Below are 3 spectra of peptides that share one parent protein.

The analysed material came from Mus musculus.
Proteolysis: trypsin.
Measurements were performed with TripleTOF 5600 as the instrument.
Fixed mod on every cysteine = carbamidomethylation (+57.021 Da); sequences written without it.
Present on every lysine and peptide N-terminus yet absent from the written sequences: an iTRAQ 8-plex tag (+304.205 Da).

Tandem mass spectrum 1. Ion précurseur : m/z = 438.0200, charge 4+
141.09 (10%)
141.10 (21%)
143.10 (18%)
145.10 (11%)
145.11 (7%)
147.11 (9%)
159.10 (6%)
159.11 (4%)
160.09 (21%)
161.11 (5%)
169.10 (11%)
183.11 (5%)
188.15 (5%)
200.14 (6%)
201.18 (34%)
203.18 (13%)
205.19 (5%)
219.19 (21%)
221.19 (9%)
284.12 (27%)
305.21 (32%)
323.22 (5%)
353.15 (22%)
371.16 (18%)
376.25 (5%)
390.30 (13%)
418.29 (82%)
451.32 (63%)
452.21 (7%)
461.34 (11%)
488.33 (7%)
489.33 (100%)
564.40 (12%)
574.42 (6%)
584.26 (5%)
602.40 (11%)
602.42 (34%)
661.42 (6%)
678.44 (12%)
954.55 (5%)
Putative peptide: LALPADSVNIK
Match confidence: 99%
Fragment annotation: {"y1": 451.32, "y2": 564.40, "y3": 678.44, "b1": 418.29, "b2": 489.33, "b3": 602.42, "y3-NH3": 661.42, "b7-H2O": 954.55, "a1": 390.30, "a2": 461.34, "a3": 574.42, "internal PA-CO": 141.10, "internal PA": 169.10, "internal PAD": 284.12, "internal PADS": 371.16, "internal PADSVN": 584.26, "tag ion": 305.21}

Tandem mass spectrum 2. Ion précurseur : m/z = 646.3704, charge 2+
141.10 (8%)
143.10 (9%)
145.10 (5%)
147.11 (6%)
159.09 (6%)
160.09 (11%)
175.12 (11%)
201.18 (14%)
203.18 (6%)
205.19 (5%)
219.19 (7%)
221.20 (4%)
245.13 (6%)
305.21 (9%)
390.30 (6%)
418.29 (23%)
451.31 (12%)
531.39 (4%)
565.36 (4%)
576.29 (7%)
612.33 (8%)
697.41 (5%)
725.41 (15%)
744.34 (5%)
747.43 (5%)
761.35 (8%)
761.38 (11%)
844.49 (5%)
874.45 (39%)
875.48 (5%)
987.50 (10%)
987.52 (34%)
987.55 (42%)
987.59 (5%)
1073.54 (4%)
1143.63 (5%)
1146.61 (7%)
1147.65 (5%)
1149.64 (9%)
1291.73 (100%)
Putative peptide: ILNAGAWSR
Match confidence: 98%
Fragment annotation: {"y1": 175.12, "y5": 576.29, "y7": 761.38, "y8": 874.45, "b1": 418.29, "b2": 531.39, "y2-NH3": 245.13, "y7-NH3": 744.34, "a1": 390.30, "imm(W)": 159.09}

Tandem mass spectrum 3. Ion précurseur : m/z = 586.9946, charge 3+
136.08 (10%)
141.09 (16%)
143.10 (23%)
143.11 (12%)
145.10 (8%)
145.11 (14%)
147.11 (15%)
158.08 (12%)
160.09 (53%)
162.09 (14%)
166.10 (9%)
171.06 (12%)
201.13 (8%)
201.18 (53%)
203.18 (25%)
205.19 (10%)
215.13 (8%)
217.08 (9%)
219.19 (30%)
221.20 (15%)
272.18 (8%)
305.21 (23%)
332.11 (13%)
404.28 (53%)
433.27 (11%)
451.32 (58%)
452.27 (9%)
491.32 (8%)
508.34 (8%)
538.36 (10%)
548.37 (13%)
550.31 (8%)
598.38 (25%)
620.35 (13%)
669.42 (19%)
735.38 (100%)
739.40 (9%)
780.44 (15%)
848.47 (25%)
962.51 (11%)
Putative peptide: VSEDLNQAFK
Match confidence: 99%
Fragment annotation: {"y1": 451.32, "y2": 598.38, "y3": 669.42, "b1": 404.28, "b2": 491.32, "b3": 620.35, "b4": 735.38, "b5": 848.47, "b6": 962.51, "y4-NH3": 780.44, "internal SED": 332.11, "tag ion": 305.21}

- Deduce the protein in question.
  Cullin-5 (Cul5, Q9D5V5).

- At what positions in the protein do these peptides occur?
  VSEDLNQAFK (502-511), LALPADSVNIK (519-529), ILNAGAWSR (530-538).

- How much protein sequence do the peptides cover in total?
  In residues: 30 of 780, or 4%.